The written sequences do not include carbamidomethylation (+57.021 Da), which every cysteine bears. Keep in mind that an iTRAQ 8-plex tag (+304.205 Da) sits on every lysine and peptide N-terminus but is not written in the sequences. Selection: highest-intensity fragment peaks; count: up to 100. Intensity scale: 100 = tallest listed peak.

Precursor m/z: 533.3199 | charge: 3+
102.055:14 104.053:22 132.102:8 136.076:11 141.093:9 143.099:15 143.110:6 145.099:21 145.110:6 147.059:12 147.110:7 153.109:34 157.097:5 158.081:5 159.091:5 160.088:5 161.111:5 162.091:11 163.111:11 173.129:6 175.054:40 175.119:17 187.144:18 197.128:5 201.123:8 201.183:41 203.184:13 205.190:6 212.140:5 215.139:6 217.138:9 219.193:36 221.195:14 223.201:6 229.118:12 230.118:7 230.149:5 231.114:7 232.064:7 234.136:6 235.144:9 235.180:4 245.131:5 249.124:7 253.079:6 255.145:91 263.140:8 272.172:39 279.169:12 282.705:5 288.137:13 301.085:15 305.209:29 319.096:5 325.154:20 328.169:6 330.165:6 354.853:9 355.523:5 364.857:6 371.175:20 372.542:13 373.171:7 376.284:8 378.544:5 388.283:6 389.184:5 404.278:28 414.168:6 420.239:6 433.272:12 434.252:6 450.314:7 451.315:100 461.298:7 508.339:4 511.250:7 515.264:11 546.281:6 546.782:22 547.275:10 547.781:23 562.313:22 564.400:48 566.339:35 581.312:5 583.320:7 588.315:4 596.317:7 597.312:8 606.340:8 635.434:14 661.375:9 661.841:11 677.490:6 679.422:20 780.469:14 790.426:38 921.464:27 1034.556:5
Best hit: QEVEMLLK
Estimated probability: 99%
Mods: only the fixed ones
Formula: C57[13C]14H124N16[15N]2O20S
Calculated monoisotopic mass: 1596.9370 Da
Error: +0.5 ppm
Intensity explained: 22%
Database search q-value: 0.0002
From protein: Uncharacterized protein (C7M84_010994, A0A423T2V8)
Position in protein: 97-104
Taxon: Penaeus vannamei
Precursor neutral mass: 1596.938 Da
Annotated peaks:
102.055,imm E
104.053,imm M
282.705,y2++
433.272,b1
451.315,y1
562.313,b2
564.400,y2
661.375,b3
677.490,y3
790.426,b4
921.464,b5
1034.556,b6

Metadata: The sample analysed here came from Penaeus vannamei. Sample details: material: hepatopancreas; treatment: white spot syndrome virus infection; time: 12 h post infection. The digestion used trypsin. For these measurements the instrument was Q Exactive HF.